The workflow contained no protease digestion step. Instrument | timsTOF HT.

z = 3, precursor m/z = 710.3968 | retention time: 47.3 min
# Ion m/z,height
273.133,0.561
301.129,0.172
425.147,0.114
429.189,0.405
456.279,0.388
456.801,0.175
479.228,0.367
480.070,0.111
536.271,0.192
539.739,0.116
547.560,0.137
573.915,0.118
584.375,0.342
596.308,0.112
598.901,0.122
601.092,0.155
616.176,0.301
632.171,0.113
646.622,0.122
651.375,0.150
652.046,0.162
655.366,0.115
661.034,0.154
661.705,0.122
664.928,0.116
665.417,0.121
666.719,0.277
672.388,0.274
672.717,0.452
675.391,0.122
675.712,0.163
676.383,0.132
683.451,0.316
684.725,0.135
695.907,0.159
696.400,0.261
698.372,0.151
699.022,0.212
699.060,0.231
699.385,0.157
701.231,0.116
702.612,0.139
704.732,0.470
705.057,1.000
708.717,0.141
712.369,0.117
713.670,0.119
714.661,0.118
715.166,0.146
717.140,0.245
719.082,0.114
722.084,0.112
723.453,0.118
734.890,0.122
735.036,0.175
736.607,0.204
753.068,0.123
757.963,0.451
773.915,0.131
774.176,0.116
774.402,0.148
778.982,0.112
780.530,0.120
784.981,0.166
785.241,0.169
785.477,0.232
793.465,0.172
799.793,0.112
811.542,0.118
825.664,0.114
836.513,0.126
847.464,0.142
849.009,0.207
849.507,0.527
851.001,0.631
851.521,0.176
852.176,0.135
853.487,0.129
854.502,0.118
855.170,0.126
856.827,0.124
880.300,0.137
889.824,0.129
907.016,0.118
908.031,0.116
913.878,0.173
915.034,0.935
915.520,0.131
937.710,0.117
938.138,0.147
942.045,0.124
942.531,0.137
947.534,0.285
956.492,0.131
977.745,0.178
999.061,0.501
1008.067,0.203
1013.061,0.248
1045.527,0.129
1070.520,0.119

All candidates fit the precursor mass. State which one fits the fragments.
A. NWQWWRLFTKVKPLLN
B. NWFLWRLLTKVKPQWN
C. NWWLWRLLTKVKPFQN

It's A: NWQWWRLFTKVKPLLN. Count of matched b and y ions: 16 for A, 5 for B and 5 for C.

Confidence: secure
Labelled peaks: 273.133 (a2), 301.129 (b2), 429.189 (b3), 456.279 (y4), 456.801 (y8 2+), 479.228 (b6 2+), 584.375 (y5), 664.928 (y11 2+), 672.388 (y15 3+), 672.717 (y15 3+ 13C), 683.451 (y6), 704.732 (precursor-NH3 3+), 757.963 (y12 2+), 811.542 (y7), 851.001 (y13 2+), 915.034 (y14 2+), 942.531 (b14 2+), 999.061 (b15 2+), 1008.067 (y15 2+), 1070.520 (b7)